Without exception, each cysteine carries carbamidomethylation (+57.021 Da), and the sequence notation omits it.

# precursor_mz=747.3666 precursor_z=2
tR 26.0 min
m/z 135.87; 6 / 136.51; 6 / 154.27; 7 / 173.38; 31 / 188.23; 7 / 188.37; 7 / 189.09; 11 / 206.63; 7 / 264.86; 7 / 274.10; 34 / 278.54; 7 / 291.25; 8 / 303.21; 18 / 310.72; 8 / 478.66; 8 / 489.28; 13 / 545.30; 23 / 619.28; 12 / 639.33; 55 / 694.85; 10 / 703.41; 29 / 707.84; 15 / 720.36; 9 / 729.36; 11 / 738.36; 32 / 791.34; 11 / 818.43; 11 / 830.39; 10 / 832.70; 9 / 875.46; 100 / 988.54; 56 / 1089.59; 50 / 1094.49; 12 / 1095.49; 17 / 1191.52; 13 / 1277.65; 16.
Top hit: SEGMTLGDTIADRK
Confidence: secure
Calculated monoisotopic mass: 1492.7192 Da | Precursor mass error: -0.3 ppm | Explained intensity: 70% | Bonds covered: 9 of 13 | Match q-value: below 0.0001 | Organism: Ferrimicrobium acidiphilum | Neutral mass: 1492.719 Da | Order not shown by the fragments: S1-E2, T9-I10, A11-D12, R13-K14
Fragment assignments:
m/z 135.87; 6 "?" / 136.51; 6 "?" / 154.27; 7 "?" / 173.38; 31 "?" / 188.23; 7 "?" / 188.37; 7 "?" / 189.09; 11 "a2" / 206.63; 7 "?" / 264.86; 7 "?" / 274.10; 34 "b3" / 278.54; 7 "?" / 291.25; 8 "?" / 303.21; 18 "y2" / 310.72; 8 "?" / 478.66; 8 "?" / 489.28; 13 "y4" / 545.30; 23 "y10++" / 619.28; 12 "b6" / 639.33; 55 "y12++" / 694.85; 10 "y13-H2O++" / 703.41; 29 "y6" / 707.84; 15 "?" / 720.36; 9 "?" / 729.36; 11 "?" / 738.36; 32 "precursor-H2O++" / 791.34; 11 "?" / 818.43; 11 "y7" / 830.39; 10 "?" / 832.70; 9 "?" / 875.46; 100 "y8" / 988.54; 56 "y9" / 1089.59; 50 "y10" / 1094.49; 12 "?" / 1095.49; 17 "?" / 1191.52; 13 "b12" / 1277.65; 16 "y12".

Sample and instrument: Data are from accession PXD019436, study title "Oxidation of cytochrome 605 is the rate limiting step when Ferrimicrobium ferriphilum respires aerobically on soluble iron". The sample under study is from Ferrimicrobium acidiphilum DSM 19497. Conditions of this sample: strain: DSM 19497; material: cells. Digestion enzyme: trypsin. Instrument used: Orbitrap Fusion. Fragmentation used: HCD.